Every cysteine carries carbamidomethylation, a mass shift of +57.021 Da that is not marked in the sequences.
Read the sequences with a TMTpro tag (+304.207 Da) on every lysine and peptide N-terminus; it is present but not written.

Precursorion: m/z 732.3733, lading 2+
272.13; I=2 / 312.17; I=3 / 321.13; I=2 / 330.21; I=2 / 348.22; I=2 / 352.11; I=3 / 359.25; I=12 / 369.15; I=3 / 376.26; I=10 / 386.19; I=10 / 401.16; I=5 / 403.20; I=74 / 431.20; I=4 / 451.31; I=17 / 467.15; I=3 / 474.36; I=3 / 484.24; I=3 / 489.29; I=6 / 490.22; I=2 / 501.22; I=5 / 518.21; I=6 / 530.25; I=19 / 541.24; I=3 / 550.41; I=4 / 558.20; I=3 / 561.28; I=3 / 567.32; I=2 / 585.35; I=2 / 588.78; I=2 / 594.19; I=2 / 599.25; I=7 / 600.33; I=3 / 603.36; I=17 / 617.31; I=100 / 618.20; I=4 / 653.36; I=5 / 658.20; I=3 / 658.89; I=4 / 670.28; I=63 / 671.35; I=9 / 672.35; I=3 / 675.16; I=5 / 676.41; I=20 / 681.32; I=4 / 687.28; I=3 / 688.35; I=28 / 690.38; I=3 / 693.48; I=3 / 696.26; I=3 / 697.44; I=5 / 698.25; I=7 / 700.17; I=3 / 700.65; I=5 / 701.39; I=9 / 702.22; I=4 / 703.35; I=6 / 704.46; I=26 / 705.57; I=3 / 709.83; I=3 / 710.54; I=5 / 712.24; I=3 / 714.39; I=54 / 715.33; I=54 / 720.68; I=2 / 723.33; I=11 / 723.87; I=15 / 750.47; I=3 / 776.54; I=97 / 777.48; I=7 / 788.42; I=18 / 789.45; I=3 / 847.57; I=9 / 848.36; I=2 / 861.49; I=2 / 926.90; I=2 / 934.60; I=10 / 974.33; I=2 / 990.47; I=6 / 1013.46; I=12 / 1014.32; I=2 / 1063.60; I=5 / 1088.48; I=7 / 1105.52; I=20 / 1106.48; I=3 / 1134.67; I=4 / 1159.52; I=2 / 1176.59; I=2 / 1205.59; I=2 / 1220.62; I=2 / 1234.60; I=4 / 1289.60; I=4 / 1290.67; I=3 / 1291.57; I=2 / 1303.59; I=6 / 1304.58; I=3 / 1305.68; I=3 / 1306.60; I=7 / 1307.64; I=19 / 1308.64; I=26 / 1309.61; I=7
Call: ANADNAEDALR, 0.90
Elemental formula: C53[13C]7H99N17[15N]2O23
Mass error: -1.1 ppm
Intensity explained: 14%
Bonds covered: 8 of 10
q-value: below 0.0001
Precursor neutral mass: 1462.732 Da
Residues the ladder does not order: N2-A3, N5-A6
Fragment matches: 359.25: y3, 474.36: y4, 603.36: y5, 788.42: y7, 376.26: b1, 561.28: b3, 676.41: b4, 861.49: b6, 990.47: b7, 1105.52: b8, 1176.59: b9, 1289.60: b10, 585.35: y5-H2O, 1159.52: b9-NH3, 723.33: parent-H2O(2+), 789.45: y7 isotope, 1106.48: b8 isotope, 1290.67: b10 isotope

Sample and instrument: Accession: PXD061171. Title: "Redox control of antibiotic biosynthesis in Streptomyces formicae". Taxon: Streptomyces formicae. Conditions of this sample: material: whole-cell biomass; medium: SFM agar; time: 5 days growth. The protease here was trypsin. MS instrument: Orbitrap Eclipse | fragmentation: CID. The fragment scans are low resolution (about ±0.5 m/z).